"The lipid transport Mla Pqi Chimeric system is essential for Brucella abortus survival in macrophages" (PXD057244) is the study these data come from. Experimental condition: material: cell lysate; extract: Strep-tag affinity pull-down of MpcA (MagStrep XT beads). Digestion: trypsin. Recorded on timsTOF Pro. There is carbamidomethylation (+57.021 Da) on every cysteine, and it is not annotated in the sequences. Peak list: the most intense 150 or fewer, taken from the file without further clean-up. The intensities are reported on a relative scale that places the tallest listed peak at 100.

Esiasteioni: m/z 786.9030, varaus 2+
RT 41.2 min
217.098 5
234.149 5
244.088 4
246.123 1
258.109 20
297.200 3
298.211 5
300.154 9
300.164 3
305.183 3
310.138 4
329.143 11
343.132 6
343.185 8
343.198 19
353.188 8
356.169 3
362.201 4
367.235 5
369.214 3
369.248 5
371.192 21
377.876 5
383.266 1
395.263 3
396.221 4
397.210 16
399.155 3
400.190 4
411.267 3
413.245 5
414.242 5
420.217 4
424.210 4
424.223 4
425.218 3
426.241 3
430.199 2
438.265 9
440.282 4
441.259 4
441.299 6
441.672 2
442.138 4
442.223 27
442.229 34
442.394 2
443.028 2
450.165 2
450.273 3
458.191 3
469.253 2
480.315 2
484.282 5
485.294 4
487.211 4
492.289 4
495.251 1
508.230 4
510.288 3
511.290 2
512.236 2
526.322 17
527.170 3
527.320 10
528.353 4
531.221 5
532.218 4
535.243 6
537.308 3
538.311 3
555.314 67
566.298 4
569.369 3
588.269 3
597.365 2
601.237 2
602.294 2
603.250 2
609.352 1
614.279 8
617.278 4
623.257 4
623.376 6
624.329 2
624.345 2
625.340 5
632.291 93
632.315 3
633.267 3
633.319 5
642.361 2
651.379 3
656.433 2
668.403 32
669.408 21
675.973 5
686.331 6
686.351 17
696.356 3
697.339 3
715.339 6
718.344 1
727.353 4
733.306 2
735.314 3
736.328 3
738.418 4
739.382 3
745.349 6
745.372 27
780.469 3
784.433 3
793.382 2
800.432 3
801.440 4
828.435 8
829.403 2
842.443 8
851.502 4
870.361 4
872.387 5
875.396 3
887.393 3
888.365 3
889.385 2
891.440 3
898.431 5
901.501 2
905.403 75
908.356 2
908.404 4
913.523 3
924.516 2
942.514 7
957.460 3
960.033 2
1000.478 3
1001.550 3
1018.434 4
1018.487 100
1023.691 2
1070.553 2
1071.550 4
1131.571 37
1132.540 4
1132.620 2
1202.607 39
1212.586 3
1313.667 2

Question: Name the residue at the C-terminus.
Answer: Lysine (K).

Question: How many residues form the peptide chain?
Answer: 15 residues.

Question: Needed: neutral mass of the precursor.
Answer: It comes to 1571.791 Da, via (m/z − 1.00728) × 2.

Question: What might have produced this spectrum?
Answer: AADIAILCLPDDASK
How sure: 99%
Close rivals: none

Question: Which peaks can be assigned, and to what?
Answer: 234.149: y2, 258.109: b3, 298.211: int IAI, 300.154: int ADI, 305.183: y3, 343.198: a4, 353.188: b4-18, 371.192: b4, 399.155: int PDDA, 420.217: y4, 424.223: b5-18, 442.229: b5, 527.320: a6, 535.243: y5, 537.308: b6-18, 555.314: b6, 566.298: y10^2, 614.279: y6-18, 632.291: y6, 668.403: b7, 669.408: b7 13C, 727.353: y7-18, 745.372: y7, 800.432: a8, 828.435: b8, 887.393: y8-18, 888.365: y8-17, 905.403: y8, 1000.478: y9-18, 1018.487: y9, 1131.571: y10, 1202.607: y11

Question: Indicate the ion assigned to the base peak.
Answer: Assignment for m/z 1018.487: y9, i.e. the last 9 residues (LCLPDDASK), charge 1+.

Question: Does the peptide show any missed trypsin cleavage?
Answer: No, none.